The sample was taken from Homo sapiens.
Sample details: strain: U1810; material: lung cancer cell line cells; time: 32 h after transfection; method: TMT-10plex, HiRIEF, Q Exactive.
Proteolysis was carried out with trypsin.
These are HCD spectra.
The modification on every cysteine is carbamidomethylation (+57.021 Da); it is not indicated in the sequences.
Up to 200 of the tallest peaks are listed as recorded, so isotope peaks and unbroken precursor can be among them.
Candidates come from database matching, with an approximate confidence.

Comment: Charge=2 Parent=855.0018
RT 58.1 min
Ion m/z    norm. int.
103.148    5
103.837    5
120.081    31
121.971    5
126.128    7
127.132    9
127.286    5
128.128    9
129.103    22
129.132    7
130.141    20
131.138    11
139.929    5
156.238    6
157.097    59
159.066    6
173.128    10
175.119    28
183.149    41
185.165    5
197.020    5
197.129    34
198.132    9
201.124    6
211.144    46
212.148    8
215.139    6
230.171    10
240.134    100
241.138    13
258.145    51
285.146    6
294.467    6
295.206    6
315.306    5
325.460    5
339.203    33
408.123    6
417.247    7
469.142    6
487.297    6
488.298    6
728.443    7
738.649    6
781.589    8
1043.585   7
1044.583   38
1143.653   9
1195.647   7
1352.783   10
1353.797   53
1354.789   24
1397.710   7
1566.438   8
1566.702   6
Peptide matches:
1. (+43.01)-ITVPLVSEVQIAQLR | almost certain, 99%
PTMs: carbamylation on the N-terminus; Elemental formula: C76H133N21O23; Theoretical neutral mass: 1707.9883 Da; Precursor error: +0.4 ppm; Intensity explained: 57%; Protein: Extended synaptotagmin-2 (ESYT2, A0FGR8); Residues: 365-379; Species: Homo sapiens
Fragment matches: 240.134 -> b2-H2O, 157.097 -> b1, 258.145 -> b2, 211.144 -> internal-PL, 183.149 -> internal-PL-CO, 197.129 -> internal-VP, 339.203 -> b3-H2O, 175.119 -> y1, 129.103 -> a1, 241.138 -> b2-H2O isotope, 173.128 -> internal-TV-CO, 1352.783 -> y12, 198.132 -> internal-VP isotope, 212.148 -> internal-PL isotope, 1043.585 -> y9, 728.443 -> y6, 487.297 -> y4, 201.124 -> internal-TV